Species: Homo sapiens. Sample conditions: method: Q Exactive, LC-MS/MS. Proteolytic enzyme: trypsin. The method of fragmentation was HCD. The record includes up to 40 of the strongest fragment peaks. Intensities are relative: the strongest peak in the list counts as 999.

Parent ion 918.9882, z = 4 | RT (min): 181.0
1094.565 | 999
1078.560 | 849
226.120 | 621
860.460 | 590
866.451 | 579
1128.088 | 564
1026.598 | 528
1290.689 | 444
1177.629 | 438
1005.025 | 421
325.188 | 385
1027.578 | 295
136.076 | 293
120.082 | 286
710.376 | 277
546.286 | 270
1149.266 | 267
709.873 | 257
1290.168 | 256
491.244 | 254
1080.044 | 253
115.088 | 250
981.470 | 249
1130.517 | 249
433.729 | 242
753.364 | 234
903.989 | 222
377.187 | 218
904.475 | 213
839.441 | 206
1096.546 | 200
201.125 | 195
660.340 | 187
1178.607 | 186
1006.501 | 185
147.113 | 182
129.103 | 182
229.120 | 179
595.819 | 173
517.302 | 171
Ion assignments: {"147.113": "y1", "517.302": "y4", "1026.598": "y9", "903.989": "y16++", "1005.025": "y18++", "1078.560": "y19++", "1128.088": "y20++", "1177.629": "y21++", "1290.168": "y23++", "860.460": "y23+++", "229.120": "b2", "981.470": "b10", "491.244": "b10++", "1094.565": "b11", "660.340": "b13++", "709.873": "b14++", "129.103": "y1-H2O", "201.125": "a2", "226.120": "int(PQ)", "325.188": "int(PQV)", "120.082": "immonium F", "710.376": "b14++ iso1"}
Sequences that fit:
1. LDPAGRGEGQLPQVVFSDGQQRPVDPALLDELQK, 90%
Calculated monoisotopic mass: 3671.8907 Da; Protein: WD repeat-containing protein 81 (WDR81, Q562E7); Protein positions: 1445-1478; Order taken from the database: L1-D2, P3-Q10, P12-Q13, S17-D18, G19-D25, P26-D30, E31-Q33